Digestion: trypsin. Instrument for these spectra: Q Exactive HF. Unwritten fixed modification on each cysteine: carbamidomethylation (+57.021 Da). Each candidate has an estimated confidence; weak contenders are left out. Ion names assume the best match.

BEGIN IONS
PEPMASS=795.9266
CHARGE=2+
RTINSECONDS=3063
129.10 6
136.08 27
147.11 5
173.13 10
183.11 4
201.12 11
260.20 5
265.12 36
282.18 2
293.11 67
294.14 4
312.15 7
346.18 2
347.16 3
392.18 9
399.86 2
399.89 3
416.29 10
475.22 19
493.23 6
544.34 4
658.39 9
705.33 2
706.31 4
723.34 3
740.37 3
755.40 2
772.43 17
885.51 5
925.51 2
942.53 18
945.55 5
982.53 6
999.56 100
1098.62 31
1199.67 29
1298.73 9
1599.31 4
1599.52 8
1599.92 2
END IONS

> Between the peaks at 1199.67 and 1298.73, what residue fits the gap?
The residue matching the gap of 99.06 is valine (V), residue mass 99.07.

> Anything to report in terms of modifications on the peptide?
Nope.

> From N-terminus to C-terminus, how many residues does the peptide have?
Number of residues: 15.

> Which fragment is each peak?
147.11 = y1 +K, 260.20 = y2 +L, 416.29 = y4 +GV, 544.34 = y5 +Q, 658.39 = y6 +N, 772.43 = y7 +N, 885.51 = y8 +L, 942.53 = y9 +G, 999.56 = y10 +G, 1098.62 = y11 +V, 1199.67 = y12 +T, 1298.73 = y13 +V, 293.11 = b2 +YE, 392.18 = b3 +V, 493.23 = b4 +T, 129.10 = y1-18, 755.40 = y7-17, 925.51 = y9-17, 982.53 = y10-17, 475.22 = b4-18, 265.12 = a2, 173.13 = int(VT-28), 183.11 = int(VT-18), 201.12 = int(VT), 136.08 = imm. Y

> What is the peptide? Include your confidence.
* YEVTVGGLNNQGVLK - 99%

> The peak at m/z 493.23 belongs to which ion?
m/z 493.23 is assigned as b4, that is, the first 4 residues (YEVT), charge 1+.

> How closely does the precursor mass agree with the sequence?
The theoretical m/z is 795.9279, which gives an error of -1.7 ppm.